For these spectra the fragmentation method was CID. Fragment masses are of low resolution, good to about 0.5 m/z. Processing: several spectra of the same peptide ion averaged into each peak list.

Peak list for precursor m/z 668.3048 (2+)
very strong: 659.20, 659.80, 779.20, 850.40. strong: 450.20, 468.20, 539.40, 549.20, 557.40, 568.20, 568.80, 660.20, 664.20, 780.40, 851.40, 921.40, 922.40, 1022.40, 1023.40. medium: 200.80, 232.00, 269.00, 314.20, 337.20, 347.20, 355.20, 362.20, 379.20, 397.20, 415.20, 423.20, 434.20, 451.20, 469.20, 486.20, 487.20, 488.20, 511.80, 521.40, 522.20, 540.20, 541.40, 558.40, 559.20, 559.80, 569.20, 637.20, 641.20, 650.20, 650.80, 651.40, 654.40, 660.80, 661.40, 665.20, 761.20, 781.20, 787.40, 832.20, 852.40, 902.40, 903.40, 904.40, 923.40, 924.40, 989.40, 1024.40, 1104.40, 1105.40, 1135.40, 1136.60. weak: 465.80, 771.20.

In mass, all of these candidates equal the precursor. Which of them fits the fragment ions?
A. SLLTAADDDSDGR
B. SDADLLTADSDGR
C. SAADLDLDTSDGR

Option: A; peptide: SLLTAADDDSDGR.

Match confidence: 0.99
Labelled peaks:
232.00,y2
347.20,y3
434.20,y4
549.20,y5
664.20,y6
779.20,y7
850.40,y8
921.40,y9
1022.40,y10
511.80,y10(2+)
1135.40,y11
568.20,y11(2+)
314.20,b3
415.20,b4
486.20,b5
557.40,b6
787.40,b8
902.40,b9
989.40,b10
1104.40,b11
761.20,y7-H2O
832.20,y8-H2O
397.20,b4-H2O
468.20,b5-H2O
539.40,b6-H2O
654.40,b7-H2O
659.20,precursor-H2O(2+)
469.20,b5-H2O+i
487.20,b5+i
558.40,b6+i
665.20,y6+i
851.40,y8+i
922.40,y9+i
1023.40,y10+i
1105.40,b11+i
1136.60,y11+i